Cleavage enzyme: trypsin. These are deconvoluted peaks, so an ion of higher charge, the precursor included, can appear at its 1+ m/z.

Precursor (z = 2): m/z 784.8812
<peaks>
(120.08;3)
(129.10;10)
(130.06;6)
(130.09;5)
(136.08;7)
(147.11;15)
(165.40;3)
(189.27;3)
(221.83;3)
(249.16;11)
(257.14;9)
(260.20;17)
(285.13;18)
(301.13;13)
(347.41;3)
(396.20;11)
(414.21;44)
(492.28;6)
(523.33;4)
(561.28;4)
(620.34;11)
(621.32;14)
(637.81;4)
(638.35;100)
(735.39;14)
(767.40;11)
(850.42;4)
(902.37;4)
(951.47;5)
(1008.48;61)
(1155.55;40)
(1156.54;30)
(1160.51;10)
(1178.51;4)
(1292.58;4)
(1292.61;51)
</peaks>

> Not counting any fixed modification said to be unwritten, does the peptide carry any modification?
None.

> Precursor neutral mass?
1567.748 Da, found by subtracting 1.00728 from the m/z and multiplying the difference by 2.

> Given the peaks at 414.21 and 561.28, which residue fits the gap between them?
Difference 147.07, in line with phenylalanine (F) (residue mass 147.07).

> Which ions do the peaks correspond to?
147.11 is y1 | 260.20 is y2 | 492.28 is y4 | 735.39 is y6 | 850.42 is y7 | 951.47 is y8 | 1008.48 is y9 | 1155.55 is y10 | 1292.61 is y11 | 414.21 is b3 | 561.28 is b4 | 129.10 is y1-H2O | 130.09 is y1-NH3 | 637.81 is y11-H2O^2+ | 396.20 is b3-H2O | 1160.51 is b10-H2O | 249.16 is a2 | 257.14 is internal HF-CO | 285.13 is internal HF | 301.13 is internal YH | 120.08 is Imm-F | 136.08 is Imm-Y

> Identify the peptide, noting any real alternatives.
LYHFGTDGWTMLK
ID confidence: 0.99